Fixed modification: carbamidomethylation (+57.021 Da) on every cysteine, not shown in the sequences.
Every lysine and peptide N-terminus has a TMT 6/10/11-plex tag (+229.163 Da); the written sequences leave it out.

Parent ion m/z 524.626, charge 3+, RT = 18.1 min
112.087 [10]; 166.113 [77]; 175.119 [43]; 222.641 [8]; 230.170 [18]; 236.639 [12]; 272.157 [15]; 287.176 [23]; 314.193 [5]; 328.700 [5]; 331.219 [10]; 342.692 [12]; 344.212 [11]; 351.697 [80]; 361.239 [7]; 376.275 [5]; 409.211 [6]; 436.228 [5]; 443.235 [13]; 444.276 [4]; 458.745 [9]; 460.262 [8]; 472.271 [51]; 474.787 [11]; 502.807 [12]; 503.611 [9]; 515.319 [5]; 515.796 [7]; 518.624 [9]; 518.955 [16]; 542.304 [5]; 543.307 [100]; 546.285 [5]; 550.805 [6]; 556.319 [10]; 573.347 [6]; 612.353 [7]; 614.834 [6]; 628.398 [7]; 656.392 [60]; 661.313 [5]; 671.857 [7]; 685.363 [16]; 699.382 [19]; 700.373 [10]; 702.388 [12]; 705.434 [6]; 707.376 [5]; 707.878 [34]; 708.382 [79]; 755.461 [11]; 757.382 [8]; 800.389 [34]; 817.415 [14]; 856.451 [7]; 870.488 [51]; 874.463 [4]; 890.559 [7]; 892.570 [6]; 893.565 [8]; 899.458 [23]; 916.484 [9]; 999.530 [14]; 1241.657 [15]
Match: NQAIVDEIERR
Confidence: firm, 99%
Matched intensity: 73%
Backbone bonds with an ion: 10 of 10
Measured neutral mass: 1570.856 Da
Assigned peaks:
112.087 [10] <imm R-NH3>; 166.113 [77] <y2++>; 175.119 [43] <y1>; 222.641 [8] <unknown>; 230.170 [18] <intact tag>; 236.639 [12] <unknown>; 272.157 [15] <unknown>; 287.176 [23] <y4++>; 314.193 [5] <y2-NH3>; 328.700 [5] <unknown>; 331.219 [10] <y2>; 342.692 [12] <y5-H2O++>; 344.212 [11] <b1>; 351.697 [80] <y5++>; 361.239 [7] <unknown>; 376.275 [5] <unknown>; 409.211 [6] <y6++>; 436.228 [5] <unknown>; 443.235 [13] <y3-NH3>; 444.276 [4] <a2>; 458.745 [9] <y7++>; 460.262 [8] <y3>; 472.271 [51] <b2>; 474.787 [11] <unknown>; 502.807 [12] <unknown>; 503.611 [9] <unknown>; 515.319 [5] <unknown>; 515.796 [7] <unknown>; 518.624 [9] <precursor-H2O+++>; 518.955 [16] <precursor-NH3+++>; 542.304 [5] <unknown>; 543.307 [100] <b3>; 546.285 [5] <unknown>; 550.805 [6] <y9++>; 556.319 [10] <y4-NH3>; 573.347 [6] <y4>; 612.353 [7] <unknown>; 614.834 [6] <y10++>; 628.398 [7] <a4>; 656.392 [60] <b4>; 661.313 [5] <unknown>; 671.857 [7] <unknown>; 685.363 [16] <y5-NH3>; 699.382 [19] <b10++>; 700.373 [10] <unknown>; 702.388 [12] <y5>; 705.434 [6] <unknown>; 707.376 [5] <unknown>; 707.878 [34] <unknown>; 708.382 [79] <unknown>; 755.461 [11] <b5>; 757.382 [8] <unknown>; 800.389 [34] <y6-NH3>; 817.415 [14] <y6>; 856.451 [7] <unknown>; 870.488 [51] <b6>; 874.463 [4] <unknown>; 890.559 [7] <unknown>; 892.570 [6] <unknown>; 893.565 [8] <unknown>; 899.458 [23] <y7-NH3>; 916.484 [9] <y7>; 999.530 [14] <b7>; 1241.657 [15] <b9>

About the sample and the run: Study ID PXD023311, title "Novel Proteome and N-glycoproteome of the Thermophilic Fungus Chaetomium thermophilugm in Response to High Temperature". Species: Thermochaetoides thermophila. Conditions of this sample: strain: CGMCC 3.17990; material: mycelium; medium: CCM medium; time: 3 days growth; temperature: 30, 50 and 55 °C mixed in one TMT set; fraction: 8. The digestion used trypsin. The spectra come from Q Exactive Plus, and fragmentation was by HCD.